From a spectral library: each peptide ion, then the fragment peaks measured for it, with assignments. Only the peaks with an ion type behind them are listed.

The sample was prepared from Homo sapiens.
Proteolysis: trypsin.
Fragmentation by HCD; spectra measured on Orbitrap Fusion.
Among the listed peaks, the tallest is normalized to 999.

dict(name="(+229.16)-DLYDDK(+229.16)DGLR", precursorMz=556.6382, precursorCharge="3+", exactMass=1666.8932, productMz=np.array([136.076, 158.092, 175.119, 230.170, 409.258, 430.285, 458.280, 466.775, 530.316, 604.826, 621.344, 662.348, 690.858, 736.371, 851.398]), ab=np.array([262, 170, 573, 999, 141, 71, 150, 115, 49, 44, 55, 297, 109, 127, 145]), assignment=["Y immonium", "y1-NH3", "y1", "whole tag", "y5^2+", "a2", "b2", "y6^2+", "K(+229.16)DG internal", "b6^2+", "b3", "b7^2+", "b8^2+", "b4", "b5"])
Reliability: 98%

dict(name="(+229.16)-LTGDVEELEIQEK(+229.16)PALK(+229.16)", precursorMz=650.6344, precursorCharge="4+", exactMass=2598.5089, productMz=np.array([169.096, 215.139, 225.124, 230.170, 241.082, 242.149, 243.133, 259.092, 329.228, 343.256, 376.275, 444.299, 489.359, 501.322, 507.855, 560.397, 572.379, 598.341, 615.366, 616.349, 627.400, 627.891, 636.406, 657.448, 692.949, 715.418, 748.471, 748.973, 757.471, 814.009, 816.459, 844.459, 945.512, 973.502, 1086.587, 1215.623]), ab=np.array([49, 93, 59, 892, 112, 46, 154, 181, 81, 65, 339, 92, 206, 66, 276, 140, 226, 56, 205, 926, 82, 169, 434, 999, 305, 546, 49, 61, 261, 104, 75, 569, 110, 839, 118, 201]), assignment=["PA internal", "EL-CO internal", "EL-H2O internal", "whole tag", "EE-H2O internal", "IQ internal", "EL internal", "EE internal", "y4^2+", "b1", "y1", "b2", "y2", "b3", "y5^2+", "y3", "y6^2+", "b4-H2O", "QEK(+229.16) internal", "b4", "y7-H2O^2+", "y7-NH3^2+", "y7^2+", "y4", "y8^2+", "b5", "y9-H2O^2+", "y9-H2O^2+ isotope", "y9^2+", "y10^2+", "a6", "b6", "a7", "b7", "b8", "b9"])
Reliability: 99%

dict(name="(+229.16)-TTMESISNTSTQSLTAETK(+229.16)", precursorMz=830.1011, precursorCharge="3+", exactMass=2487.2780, productMz=np.array([173.092, 173.129, 198.087, 201.124, 202.082, 216.098, 230.113, 230.170, 285.119, 299.134, 303.130, 317.146, 331.218, 376.275, 432.267, 477.322, 563.302, 588.357, 606.365, 677.402, 692.348, 751.386, 761.365, 778.451, 779.372, 864.466, 874.457, 891.540, 892.462, 960.547, 961.486, 978.566, 979.501, 1075.530, 1076.521, 1089.598, 1093.539, 1106.621, 1194.583, 1263.605, 1281.614]), ab=np.array([78, 100, 203, 67, 140, 196, 131, 608, 119, 154, 139, 79, 82, 628, 95, 774, 202, 114, 731, 814, 502, 100, 339, 999, 876, 197, 178, 279, 747, 84, 180, 357, 544, 92, 73, 82, 320, 100, 209, 91, 129]), assignment=["TA internal", "SI-CO internal", "NT-H2O internal", "SI internal", "SN internal", "NT internal", "TQ internal", "whole tag", "SNT-H2O internal", "STQ-H2O internal", "SNT internal", "STQ internal", "b1", "y1", "b2", "y2", "b3", "y3-H2O", "y3", "y4", "b4", "a5", "b5-H2O", "y5", "b5", "a6", "b6-H2O", "y6", "b6", "y7-H2O", "b7-H2O", "y7", "b7", "b8-H2O", "b8-NH3", "y8-NH3", "b8", "y8", "b9", "b10-H2O", "b10"])
Reliability: 99%

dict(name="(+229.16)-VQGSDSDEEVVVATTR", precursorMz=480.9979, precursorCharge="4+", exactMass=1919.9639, productMz=np.array([158.092, 175.119, 230.170, 259.140, 276.167, 301.243, 314.694, 329.238, 374.118, 377.214, 430.240, 448.250, 457.297, 514.320, 547.316, 583.341, 601.346, 646.389, 716.372, 745.459, 803.405, 918.429, 1047.464, 1176.512]), ab=np.array([186, 515, 999, 107, 115, 162, 195, 540, 103, 334, 101, 724, 378, 365, 972, 108, 157, 401, 273, 150, 136, 338, 195, 213]), assignment=["y1-NH3", "y1", "whole tag", "y2-NH3", "y2", "a1", "y6-H2O^2+", "b1", "DEE internal", "y3", "y4-H2O", "y4", "b2", "b3", "y5", "b4-H2O", "b4", "y6", "b5", "y7", "b6", "b7", "b8", "b9"])
Reliability: 99%